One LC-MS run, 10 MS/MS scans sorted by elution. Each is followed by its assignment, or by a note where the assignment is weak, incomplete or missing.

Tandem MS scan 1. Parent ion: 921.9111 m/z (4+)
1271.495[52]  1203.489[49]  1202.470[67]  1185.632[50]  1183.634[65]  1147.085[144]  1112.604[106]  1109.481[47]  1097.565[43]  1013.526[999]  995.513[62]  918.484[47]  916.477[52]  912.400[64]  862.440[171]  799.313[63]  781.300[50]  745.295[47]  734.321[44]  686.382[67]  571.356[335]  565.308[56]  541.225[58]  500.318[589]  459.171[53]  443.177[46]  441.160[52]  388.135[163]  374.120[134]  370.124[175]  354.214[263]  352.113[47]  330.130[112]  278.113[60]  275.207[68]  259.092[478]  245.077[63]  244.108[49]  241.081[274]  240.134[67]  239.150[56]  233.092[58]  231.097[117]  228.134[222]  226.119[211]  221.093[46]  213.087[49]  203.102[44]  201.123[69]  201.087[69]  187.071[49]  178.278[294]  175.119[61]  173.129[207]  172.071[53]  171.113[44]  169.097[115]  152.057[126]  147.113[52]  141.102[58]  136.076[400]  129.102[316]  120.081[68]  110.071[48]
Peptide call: GAVAEEEEEEEPAAGEDEELEEEAVPTEDAPQKK with an M+1 precursor, 90%
Fragment assignments:
1271.495[52](n/a)  1203.489[49](n/a)  1202.470[67](b(11))  1185.632[50](n/a)  1183.634[65](y(11))  1147.085[144](n/a)  1112.604[106](y(10))  1109.481[47](n/a)  1097.565[43](n/a)  1013.526[999](y(9))  995.513[62](y(9)-H2O)  918.484[47](n/a)  916.477[52](y(8))  912.400[64](n/a)  862.440[171](n/a)  799.313[63](n/a)  781.300[50](n/a)  745.295[47](n/a)  734.321[44](n/a)  686.382[67](y(6))  571.356[335](y(5))  565.308[56](n/a)  541.225[58](int(PAAGED))  500.318[589](y(4))  459.171[53](int(AEEE))  443.177[46](int(PTED))  441.160[52](n/a)  388.135[163](int(EEE))  374.120[134](int(EDE))  370.124[175](int(EEE-H2O))  354.214[263](int(PQK))  352.113[47](n/a)  330.130[112](int(AEE))  278.113[60](n/a)  275.207[68](y(2))  259.092[478](n/a)  245.077[63](n/a)  244.108[49](n/a)  241.081[274](n/a)  240.134[67](int(PAA))  239.150[56](n/a)  233.092[58](n/a)  231.097[117](n/a)  228.134[222](b(3))  226.119[211](n/a)  221.093[46](n/a)  213.087[49](n/a)  203.102[44](n/a)  201.123[69](n/a)  201.087[69](n/a)  187.071[49](n/a)  178.278[294](n/a)  175.119[61](n/a)  173.129[207](n/a)  172.071[53](n/a)  171.113[44](n/a)  169.097[115](n/a)  152.057[126](n/a)  147.113[52](y(1))  141.102[58](n/a)  136.076[400](n/a)  129.102[316](y(1)-H2O)  120.081[68](n/a)  110.071[48](n/a)

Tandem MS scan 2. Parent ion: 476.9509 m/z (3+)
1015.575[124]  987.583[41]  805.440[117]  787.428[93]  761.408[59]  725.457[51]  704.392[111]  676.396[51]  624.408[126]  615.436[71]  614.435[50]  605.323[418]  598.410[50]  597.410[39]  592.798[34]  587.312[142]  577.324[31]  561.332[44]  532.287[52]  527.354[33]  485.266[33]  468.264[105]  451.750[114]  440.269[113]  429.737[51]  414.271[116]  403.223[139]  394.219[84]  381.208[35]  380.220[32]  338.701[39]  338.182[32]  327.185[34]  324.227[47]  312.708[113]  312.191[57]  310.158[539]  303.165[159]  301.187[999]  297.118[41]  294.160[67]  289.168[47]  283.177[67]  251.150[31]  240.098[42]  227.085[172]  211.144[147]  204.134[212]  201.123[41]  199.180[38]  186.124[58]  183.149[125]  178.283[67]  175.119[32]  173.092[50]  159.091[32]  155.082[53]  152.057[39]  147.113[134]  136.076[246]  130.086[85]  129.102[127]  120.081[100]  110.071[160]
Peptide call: K[+226.0776]IHVTPLIPGK, 90%
Fragment assignments:
1015.575[124](b(7))  987.583[41](a(7))  805.440[117](b(5))  787.428[93](b(5)-H2O)  761.408[59](n/a)  725.457[51](y(7))  704.392[111](b(4))  676.396[51](a(4))  624.408[126](y(6))  615.436[71](n/a)  614.435[50](n/a)  605.323[418](b(3))  598.410[50](n/a)  597.410[39](n/a)  592.798[34](n/a)  587.312[142](b(3)-H2O)  577.324[31](a(3))  561.332[44](n/a)  532.287[52](n/a)  527.354[33](y(5))  485.266[33](n/a)  468.264[105](b(2))  451.750[114](b(6) 2+)  440.269[113](a(2))  429.737[51](n/a)  414.271[116](y(4))  403.223[139](b(5) 2+)  394.219[84](b(5)-H2O 2+)  381.208[35](n/a)  380.220[32](n/a)  338.701[39](n/a)  338.182[32](int(HVT))  327.185[34](a(1))  324.227[47](int(PLI))  312.708[113](y(6) 2+)  312.191[57](int(TPL))  310.158[539](n/a)  303.165[159](b(3) 2+)  301.187[999](y(3))  297.118[41](n/a)  294.160[67](b(3)-H2O 2+)  289.168[47](n/a)  283.177[67](y(3)-H2O)  251.150[31](int(IH))  240.098[42](n/a)  227.085[172](n/a)  211.144[147](int(PL))  204.134[212](y(2))  201.123[41](int(VT))  199.180[38](n/a)  186.124[58](y(2)-H2O)  183.149[125](int(PL-CO))  178.283[67](n/a)  175.119[32](n/a)  173.092[50](n/a)  159.091[32](n/a)  155.082[53](int(PG))  152.057[39](n/a)  147.113[134](y(1))  136.076[246](n/a)  130.086[85](y(1)-NH3)  129.102[127](y(1)-H2O)  120.081[100](n/a)  110.071[160](H immonium)

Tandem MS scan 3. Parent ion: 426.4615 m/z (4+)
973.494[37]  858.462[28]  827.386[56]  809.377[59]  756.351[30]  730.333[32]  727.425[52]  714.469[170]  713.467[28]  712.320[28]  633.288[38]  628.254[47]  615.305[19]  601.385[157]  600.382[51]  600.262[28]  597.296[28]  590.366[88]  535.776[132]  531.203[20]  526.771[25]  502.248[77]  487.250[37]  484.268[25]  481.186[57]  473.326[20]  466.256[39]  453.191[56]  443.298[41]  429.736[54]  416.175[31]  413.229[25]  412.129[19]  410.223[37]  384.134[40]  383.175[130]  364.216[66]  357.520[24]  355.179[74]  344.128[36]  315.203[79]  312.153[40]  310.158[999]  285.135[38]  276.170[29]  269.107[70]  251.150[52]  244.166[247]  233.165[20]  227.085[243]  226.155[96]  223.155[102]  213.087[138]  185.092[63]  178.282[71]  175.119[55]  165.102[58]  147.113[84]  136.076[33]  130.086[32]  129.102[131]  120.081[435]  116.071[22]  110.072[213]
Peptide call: FK[+226.0776]MPDMHFKAPK, 90%
Fragment assignments:
973.494[37](y(8))  858.462[28](y(7))  827.386[56](n/a)  809.377[59](n/a)  756.351[30](int(PDMHFK))  730.333[32](n/a)  727.425[52](y(6))  714.469[170](n/a)  713.467[28](n/a)  712.320[28](n/a)  633.288[38](b(3))  628.254[47](int(PDMHF))  615.305[19](n/a)  601.385[157](n/a)  600.382[51](n/a)  600.262[28](n/a)  597.296[28](n/a)  590.366[88](y(5))  535.776[132](y(9) 2+)  531.203[20](int(DMHF))  526.771[25](y(9)-H2O 2+)  502.248[77](b(2))  487.250[37](y(8) 2+)  484.268[25](int(HFKA))  481.186[57](int(PDMH))  473.326[20](n/a)  466.256[39](n/a)  453.191[56](n/a)  443.298[41](y(4))  429.736[54](y(7) 2+)  416.175[31](int(MHF))  413.229[25](int(HFK))  412.129[19](n/a)  410.223[37](n/a)  384.134[40](int(DMH))  383.175[130](n/a)  364.216[66](y(6) 2+)  357.520[24](y(9) 3+)  355.179[74](n/a)  344.128[36](int(MPD))  315.203[79](y(3))  312.153[40](n/a)  310.158[999](n/a)  285.135[38](n/a)  276.170[29](n/a)  269.107[70](n/a)  251.150[52](n/a)  244.166[247](y(2))  233.165[20](n/a)  227.085[243](n/a)  226.155[96](y(2)-H2O)  223.155[102](n/a)  213.087[138](n/a)  185.092[63](n/a)  178.282[71](n/a)  175.119[55](n/a)  165.102[58](n/a)  147.113[84](y(1))  136.076[33](n/a)  130.086[32](y(1)-NH3)  129.102[131](y(1)-H2O)  120.081[435](F immonium)  116.071[22](n/a)  110.072[213](H immonium)

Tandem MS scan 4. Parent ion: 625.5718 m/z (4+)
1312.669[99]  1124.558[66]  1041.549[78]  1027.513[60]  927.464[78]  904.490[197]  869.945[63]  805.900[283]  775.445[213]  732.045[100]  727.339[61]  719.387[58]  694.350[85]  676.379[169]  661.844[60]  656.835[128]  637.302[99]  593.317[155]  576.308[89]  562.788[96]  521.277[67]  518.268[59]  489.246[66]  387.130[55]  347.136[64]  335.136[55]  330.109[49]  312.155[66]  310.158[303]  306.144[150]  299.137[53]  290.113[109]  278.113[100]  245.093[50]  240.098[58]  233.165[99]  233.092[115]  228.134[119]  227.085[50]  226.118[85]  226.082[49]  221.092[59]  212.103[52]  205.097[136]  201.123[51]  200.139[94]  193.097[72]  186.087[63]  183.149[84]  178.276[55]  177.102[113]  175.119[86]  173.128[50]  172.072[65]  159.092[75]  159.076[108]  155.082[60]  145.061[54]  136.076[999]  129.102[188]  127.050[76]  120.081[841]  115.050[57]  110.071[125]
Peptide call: TGFINLDKPSNPSSHEVVAW[+31.9898]IR, 85%; else something unlisted, 15%
Fragment assignments:
1312.669[99](y(11))  1124.558[66](n/a)  1041.549[78](y(8))  1027.513[60](n/a)  927.464[78](y(16) 2+)  904.490[197](y(7))  869.945[63](y(15) 2+)  805.900[283](y(14) 2+)  775.445[213](y(6))  732.045[100](y(19) 3+)  727.339[61](n/a)  719.387[58](n/a)  694.350[85](y(18) 3+)  676.379[169](y(5))  661.844[60](n/a)  656.835[128](y(11) 2+)  637.302[99](n/a)  593.317[155](n/a)  576.308[89](n/a)  562.788[96](n/a)  521.277[67](y(8) 2+)  518.268[59](n/a)  489.246[66](y(3)-NH3)  387.130[55](n/a)  347.136[64](n/a)  335.136[55](n/a)  330.109[49](n/a)  312.155[66](n/a)  310.158[303](n/a)  306.144[150](b(3))  299.137[53](int(PSN))  290.113[109](n/a)  278.113[100](n/a)  245.093[50](n/a)  240.098[58](n/a)  233.165[99](n/a)  233.092[115](n/a)  228.134[119](n/a)  227.085[50](n/a)  226.118[85](n/a)  226.082[49](n/a)  221.092[59](n/a)  212.103[52](n/a)  205.097[136](n/a)  201.123[51](n/a)  200.139[94](n/a)  193.097[72](n/a)  186.087[63](n/a)  183.149[84](n/a)  178.276[55](n/a)  177.102[113](n/a)  175.119[86](y(1))  173.128[50](n/a)  172.072[65](n/a)  159.092[75](W immonium)  159.076[108](b(2))  155.082[60](n/a)  145.061[54](n/a)  136.076[999](n/a)  129.102[188](n/a)  127.050[76](n/a)  120.081[841](F immonium)  115.050[57](n/a)  110.071[125](H immonium)

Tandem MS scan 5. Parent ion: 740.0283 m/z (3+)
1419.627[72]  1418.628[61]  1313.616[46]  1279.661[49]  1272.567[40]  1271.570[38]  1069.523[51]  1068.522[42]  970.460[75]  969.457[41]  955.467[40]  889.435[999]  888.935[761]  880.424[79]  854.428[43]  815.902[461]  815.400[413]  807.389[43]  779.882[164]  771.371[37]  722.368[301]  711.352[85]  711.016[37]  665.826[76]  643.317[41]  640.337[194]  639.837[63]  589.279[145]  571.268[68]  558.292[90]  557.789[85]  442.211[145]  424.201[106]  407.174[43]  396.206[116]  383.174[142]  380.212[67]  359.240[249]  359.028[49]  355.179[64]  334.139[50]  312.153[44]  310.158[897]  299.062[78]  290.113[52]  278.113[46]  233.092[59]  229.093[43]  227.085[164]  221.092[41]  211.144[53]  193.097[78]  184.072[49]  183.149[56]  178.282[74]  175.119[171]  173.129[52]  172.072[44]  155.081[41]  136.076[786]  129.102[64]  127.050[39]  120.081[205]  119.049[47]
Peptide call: SK[+226.0776]FADLSEAANRNNDALR, 40%; else something unlisted, 60%
Fragment assignments:
1419.627[72](n/a)  1418.628[61](n/a)  1313.616[46](y(12)-NH3)  1279.661[49](n/a)  1272.567[40](n/a)  1271.570[38](n/a)  1069.523[51](n/a)  1068.522[42](n/a)  970.460[75](n/a)  969.457[41](n/a)  955.467[40](y(8)-NH3)  889.435[999](y(16) 2+ M+1)  888.935[761](y(16) 2+)  880.424[79](y(16)-NH3 2+)  854.428[43](n/a)  815.902[461](y(15) 2+ M+1)  815.400[413](y(15) 2+)  807.389[43](n/a)  779.882[164](y(14) 2+)  771.371[37](y(14)-NH3 2+)  722.368[301](y(13) 2+)  711.352[85](y(17) 3+ M+1)  711.016[37](y(17) 3+)  665.826[76](y(12) 2+)  643.317[41](n/a)  640.337[194](n/a)  639.837[63](n/a)  589.279[145](b(3))  571.268[68](b(3)-H2O)  558.292[90](y(10) 2+ M+1)  557.789[85](y(10) 2+)  442.211[145](b(2))  424.201[106](b(2)-H2O)  407.174[43](n/a)  396.206[116](n/a)  383.174[142](n/a)  380.212[67](n/a)  359.240[249](y(3))  359.028[49](n/a)  355.179[64](n/a)  334.139[50](int(FAD))  312.153[44](n/a)  310.158[897](n/a)  299.062[78](n/a)  290.113[52](n/a)  278.113[46](n/a)  233.092[59](n/a)  229.093[43](n/a)  227.085[164](n/a)  221.092[41](n/a)  211.144[53](n/a)  193.097[78](n/a)  184.072[49](n/a)  183.149[56](n/a)  178.282[74](n/a)  175.119[171](y(1))  173.129[52](n/a)  172.072[44](n/a)  155.081[41](n/a)  136.076[786](n/a)  129.102[64](n/a)  127.050[39](n/a)  120.081[205](F immonium)  119.049[47](n/a)

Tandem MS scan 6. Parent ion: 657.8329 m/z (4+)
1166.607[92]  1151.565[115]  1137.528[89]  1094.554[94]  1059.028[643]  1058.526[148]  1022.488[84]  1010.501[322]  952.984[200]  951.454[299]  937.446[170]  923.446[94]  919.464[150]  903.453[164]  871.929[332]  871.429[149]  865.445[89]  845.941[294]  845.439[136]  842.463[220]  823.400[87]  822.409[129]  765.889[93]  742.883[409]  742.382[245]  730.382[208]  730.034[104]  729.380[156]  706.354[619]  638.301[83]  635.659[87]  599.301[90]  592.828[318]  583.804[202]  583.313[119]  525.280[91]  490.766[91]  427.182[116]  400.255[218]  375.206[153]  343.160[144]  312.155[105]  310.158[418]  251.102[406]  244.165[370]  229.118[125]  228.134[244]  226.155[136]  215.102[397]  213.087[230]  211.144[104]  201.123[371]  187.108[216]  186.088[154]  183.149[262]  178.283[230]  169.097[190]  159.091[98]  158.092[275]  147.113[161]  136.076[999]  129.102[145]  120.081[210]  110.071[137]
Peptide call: VDINAPDVDVRGPDWHLK[+226.0776]MPK, 40%; else something unlisted, 60%
Fragment assignments:
1166.607[92](n/a)  1151.565[115](n/a)  1137.528[89](n/a)  1094.554[94](n/a)  1059.028[643](n/a)  1058.526[148](y(16) 2+)  1022.488[84](n/a)  1010.501[322](n/a)  952.984[200](n/a)  951.454[299](n/a)  937.446[170](n/a)  923.446[94](n/a)  919.464[150](n/a)  903.453[164](n/a)  871.929[332](n/a)  871.429[149](n/a)  865.445[89](n/a)  845.941[294](n/a)  845.439[136](y(12) 2+)  842.463[220](y(5))  823.400[87](n/a)  822.409[129](n/a)  765.889[93](n/a)  742.883[409](n/a)  742.382[245](n/a)  730.382[208](n/a)  730.034[104](n/a)  729.380[156](y(4))  706.354[619](n/a)  638.301[83](n/a)  635.659[87](n/a)  599.301[90](n/a)  592.828[318](n/a)  583.804[202](n/a)  583.313[119](n/a)  525.280[91](n/a)  490.766[91](n/a)  427.182[116](n/a)  400.255[218](n/a)  375.206[153](y(3))  343.160[144](n/a)  312.155[105](n/a)  310.158[418](n/a)  251.102[406](n/a)  244.165[370](y(2))  229.118[125](n/a)  228.134[244](n/a)  226.155[136](y(2)-H2O)  215.102[397](b(2))  213.087[230](n/a)  211.144[104](n/a)  201.123[371](n/a)  187.108[216](a(2))  186.088[154](n/a)  183.149[262](n/a)  178.283[230](n/a)  169.097[190](n/a)  159.091[98](W immonium)  158.092[275](n/a)  147.113[161](y(1))  136.076[999](n/a)  129.102[145](y(1)-H2O)  120.081[210](n/a)  110.071[137](H immonium)

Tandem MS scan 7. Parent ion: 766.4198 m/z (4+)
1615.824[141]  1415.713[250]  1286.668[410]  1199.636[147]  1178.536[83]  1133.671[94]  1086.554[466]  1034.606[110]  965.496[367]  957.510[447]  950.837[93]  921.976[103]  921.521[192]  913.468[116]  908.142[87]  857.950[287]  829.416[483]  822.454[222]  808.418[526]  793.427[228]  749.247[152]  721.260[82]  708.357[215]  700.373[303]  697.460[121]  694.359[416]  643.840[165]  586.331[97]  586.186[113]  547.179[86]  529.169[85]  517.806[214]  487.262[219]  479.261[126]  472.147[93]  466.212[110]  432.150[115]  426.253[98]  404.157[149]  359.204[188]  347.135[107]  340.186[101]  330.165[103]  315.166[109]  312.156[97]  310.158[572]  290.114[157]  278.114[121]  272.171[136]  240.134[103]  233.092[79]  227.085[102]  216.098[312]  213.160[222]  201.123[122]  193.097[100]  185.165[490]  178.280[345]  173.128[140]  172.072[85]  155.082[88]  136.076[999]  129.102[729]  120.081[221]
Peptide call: IVKPLEK[+226.0776]VSQVSLESLEKENVQSPR, 75%; else IVK[+226.0776]PLEKVSQVSLESLEKENVQSPR, 15%
Fragment assignments (best match):
1615.824[141](y(14))  1415.713[250](y(12))  1286.668[410](y(11))  1199.636[147](y(10))  1178.536[83](n/a)  1133.671[94](b(8))  1086.554[466](y(9))  1034.606[110](b(7))  965.496[367](y(17) 2+)  957.510[447](y(8))  950.837[93](y(23) 3+)  921.976[103](y(16) 2+)  921.521[192](n/a)  913.468[116](y(16)-NH3 2+)  908.142[87](y(22) 3+)  857.950[287](y(15) 2+)  829.416[483](y(7))  822.454[222](n/a)  808.418[526](y(14) 2+)  793.427[228](int(PLEK[+226.0776]V))  749.247[152](n/a)  721.260[82](n/a)  708.357[215](y(12) 2+)  700.373[303](y(6))  697.460[121](n/a)  694.359[416](int(PLEK[+226.0776]))  643.840[165](y(11) 2+)  586.331[97](y(5))  586.186[113](n/a)  547.179[86](n/a)  529.169[85](n/a)  517.806[214](b(7) 2+)  487.262[219](y(4))  479.261[126](y(8) 2+)  472.147[93](n/a)  466.212[110](n/a)  432.150[115](n/a)  426.253[98](n/a)  404.157[149](n/a)  359.204[188](y(3))  347.135[107](n/a)  340.186[101](int(PLE))  330.165[103](int(SLE))  315.166[109](int(VSQ))  312.156[97](int(SLE-H2O))  310.158[572](n/a)  290.114[157](n/a)  278.114[121](n/a)  272.171[136](y(2))  240.134[103](n/a)  233.092[79](n/a)  227.085[102](n/a)  216.098[312](int(SQ))  213.160[222](b(2))  201.123[122](int(SL))  193.097[100](n/a)  185.165[490](a(2))  178.280[345](n/a)  173.128[140](int(SL-CO))  172.072[85](n/a)  155.082[88](n/a)  136.076[999](n/a)  129.102[729](n/a)  120.081[221](n/a)

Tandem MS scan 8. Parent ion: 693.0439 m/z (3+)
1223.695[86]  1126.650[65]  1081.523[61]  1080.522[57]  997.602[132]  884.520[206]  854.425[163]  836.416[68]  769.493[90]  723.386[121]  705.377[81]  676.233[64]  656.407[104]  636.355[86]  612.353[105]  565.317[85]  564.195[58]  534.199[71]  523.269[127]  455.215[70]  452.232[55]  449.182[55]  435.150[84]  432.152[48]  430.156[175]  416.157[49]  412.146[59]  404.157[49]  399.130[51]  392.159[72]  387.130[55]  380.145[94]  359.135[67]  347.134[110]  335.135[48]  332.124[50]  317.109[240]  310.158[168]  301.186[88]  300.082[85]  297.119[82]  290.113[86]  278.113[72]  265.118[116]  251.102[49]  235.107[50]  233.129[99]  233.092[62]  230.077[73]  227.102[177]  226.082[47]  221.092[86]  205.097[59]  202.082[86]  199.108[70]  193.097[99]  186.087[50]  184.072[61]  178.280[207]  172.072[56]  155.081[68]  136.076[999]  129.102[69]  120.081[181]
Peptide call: APK[+226.0776]ISMPEIDLNLKGPK, 45%; else something unlisted, 55%
Fragment assignments:
1223.695[86](y(11))  1126.650[65](y(10))  1081.523[61](b(8) M+1)  1080.522[57](b(8))  997.602[132](y(9))  884.520[206](y(8))  854.425[163](b(6))  836.416[68](b(6)-H2O)  769.493[90](y(7))  723.386[121](b(5))  705.377[81](b(5)-H2O)  676.233[64](n/a)  656.407[104](y(6))  636.355[86](b(4))  612.353[105](y(11) 2+)  565.317[85](int(PK[+226.0776]I))  564.195[58](n/a)  534.199[71](n/a)  523.269[127](b(3))  455.215[70](int(PEID))  452.232[55](n/a)  449.182[55](n/a)  435.150[84](n/a)  432.152[48](n/a)  430.156[175](n/a)  416.157[49](n/a)  412.146[59](n/a)  404.157[49](n/a)  399.130[51](n/a)  392.159[72](n/a)  387.130[55](n/a)  380.145[94](n/a)  359.135[67](n/a)  347.134[110](n/a)  335.135[48](n/a)  332.124[50](n/a)  317.109[240](n/a)  310.158[168](n/a)  301.186[88](y(3))  300.082[85](n/a)  297.119[82](n/a)  290.113[86](n/a)  278.113[72](n/a)  265.118[116](n/a)  251.102[49](n/a)  235.107[50](n/a)  233.129[99](n/a)  233.092[62](n/a)  230.077[73](n/a)  227.102[177](n/a)  226.082[47](n/a)  221.092[86](n/a)  205.097[59](n/a)  202.082[86](n/a)  199.108[70](n/a)  193.097[99](n/a)  186.087[50](n/a)  184.072[61](n/a)  178.280[207](n/a)  172.072[56](n/a)  155.081[68](n/a)  136.076[999](n/a)  129.102[69](y(1)-H2O)  120.081[181](n/a)

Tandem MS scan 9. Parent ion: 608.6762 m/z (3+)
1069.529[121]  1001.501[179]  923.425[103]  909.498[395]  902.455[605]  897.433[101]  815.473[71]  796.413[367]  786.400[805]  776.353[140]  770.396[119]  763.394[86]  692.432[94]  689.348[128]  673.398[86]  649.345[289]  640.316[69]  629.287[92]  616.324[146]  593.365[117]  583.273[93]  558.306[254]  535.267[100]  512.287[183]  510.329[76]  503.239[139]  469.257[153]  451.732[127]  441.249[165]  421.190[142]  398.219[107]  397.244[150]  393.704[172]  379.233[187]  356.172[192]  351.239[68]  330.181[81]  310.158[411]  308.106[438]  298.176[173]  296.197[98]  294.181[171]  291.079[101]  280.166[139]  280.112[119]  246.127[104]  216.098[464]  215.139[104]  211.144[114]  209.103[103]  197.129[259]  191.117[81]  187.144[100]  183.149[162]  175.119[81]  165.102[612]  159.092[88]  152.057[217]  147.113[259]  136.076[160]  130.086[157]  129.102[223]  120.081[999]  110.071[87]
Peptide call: ITVPLSVISQPMK[+226.0776]GK, 40%; else something unlisted, 60%
Fragment assignments:
1069.529[121](n/a)  1001.501[179](n/a)  923.425[103](n/a)  909.498[395](n/a)  902.455[605](n/a)  897.433[101](y(6)-NH3)  815.473[71](n/a)  796.413[367](n/a)  786.400[805](y(5))  776.353[140](n/a)  770.396[119](n/a)  763.394[86](n/a)  692.432[94](b(7)-H2O)  689.348[128](y(4))  673.398[86](n/a)  649.345[289](n/a)  640.316[69](n/a)  629.287[92](n/a)  616.324[146](n/a)  593.365[117](b(6)-H2O)  583.273[93](int(PMK[+226.0776]))  558.306[254](y(3))  535.267[100](n/a)  512.287[183](n/a)  510.329[76](int(PLSVI))  503.239[139](n/a)  469.257[153](n/a)  451.732[127](n/a)  441.249[165](n/a)  421.190[142](n/a)  398.219[107](n/a)  397.244[150](int(VPLS))  393.704[172](y(5) 2+)  379.233[187](n/a)  356.172[192](n/a)  351.239[68](n/a)  330.181[81](n/a)  310.158[411](n/a)  308.106[438](n/a)  298.176[173](int(TVP))  296.197[98](b(3)-H2O)  294.181[171](n/a)  291.079[101](n/a)  280.166[139](int(TVP-H2O))  280.112[119](n/a)  246.127[104](n/a)  216.098[464](n/a)  215.139[104](b(2))  211.144[114](n/a)  209.103[103](n/a)  197.129[259](b(2)-H2O)  191.117[81](n/a)  187.144[100](a(2))  183.149[162](n/a)  175.119[81](n/a)  165.102[612](n/a)  159.092[88](n/a)  152.057[217](n/a)  147.113[259](y(1))  136.076[160](n/a)  130.086[157](y(1)-NH3)  129.102[223](y(1)-H2O)  120.081[999](n/a)  110.071[87](n/a)

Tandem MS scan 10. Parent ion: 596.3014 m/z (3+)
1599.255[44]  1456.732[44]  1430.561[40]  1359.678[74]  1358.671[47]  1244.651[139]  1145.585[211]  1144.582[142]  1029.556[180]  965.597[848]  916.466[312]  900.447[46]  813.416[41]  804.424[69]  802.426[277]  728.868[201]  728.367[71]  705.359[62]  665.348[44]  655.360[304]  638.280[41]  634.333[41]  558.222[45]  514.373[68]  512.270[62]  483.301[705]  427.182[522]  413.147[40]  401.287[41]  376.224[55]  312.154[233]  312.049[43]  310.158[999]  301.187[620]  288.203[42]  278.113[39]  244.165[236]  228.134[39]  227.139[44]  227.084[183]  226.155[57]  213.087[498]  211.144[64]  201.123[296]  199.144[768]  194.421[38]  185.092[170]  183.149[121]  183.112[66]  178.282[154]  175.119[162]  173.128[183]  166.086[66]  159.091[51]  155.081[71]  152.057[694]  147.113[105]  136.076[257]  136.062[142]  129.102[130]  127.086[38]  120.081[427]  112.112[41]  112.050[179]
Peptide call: ISMPDVDLNFK[+226.0776]GPK, 90%
Fragment assignments:
1599.255[44](n/a)  1456.732[44](n/a)  1430.561[40](n/a)  1359.678[74](y(10) M+1)  1358.671[47](y(10))  1244.651[139](n/a)  1145.585[211](n/a)  1144.582[142](y(8))  1029.556[180](y(7))  965.597[848](n/a)  916.466[312](y(6))  900.447[46](n/a)  813.416[41](n/a)  804.424[69](n/a)  802.426[277](y(5))  728.868[201](n/a)  728.367[71](y(11) 2+)  705.359[62](n/a)  665.348[44](n/a)  655.360[304](y(4))  638.280[41](n/a)  634.333[41](n/a)  558.222[45](n/a)  514.373[68](n/a)  512.270[62](n/a)  483.301[705](n/a)  427.182[522](int(PDVD))  413.147[40](n/a)  401.287[41](n/a)  376.224[55](n/a)  312.154[233](int(PDV))  312.049[43](n/a)  310.158[999](n/a)  301.187[620](y(3))  288.203[42](n/a)  278.113[39](n/a)  244.165[236](y(2))  228.134[39](n/a)  227.139[44](y(2)-NH3)  227.084[183](n/a)  226.155[57](y(2)-H2O)  213.087[498](n/a)  211.144[64](n/a)  201.123[296](b(2))  199.144[768](n/a)  194.421[38](n/a)  185.092[170](n/a)  183.149[121](n/a)  183.112[66](b(2)-H2O)  178.282[154](n/a)  175.119[162](n/a)  173.128[183](a(2))  166.086[66](n/a)  159.091[51](n/a)  155.081[71](n/a)  152.057[694](n/a)  147.113[105](y(1))  136.076[257](n/a)  136.062[142](n/a)  129.102[130](y(1)-H2O)  127.086[38](n/a)  120.081[427](F immonium)  112.112[41](n/a)  112.050[179](n/a)

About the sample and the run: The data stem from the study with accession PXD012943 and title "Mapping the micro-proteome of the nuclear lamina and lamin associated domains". In terms of species, the sample is from Mus musculus. The proteins underwent trypsin digestion. Tandem mass spectra were obtained on LTQ Orbitrap by means of HCD fragmentation.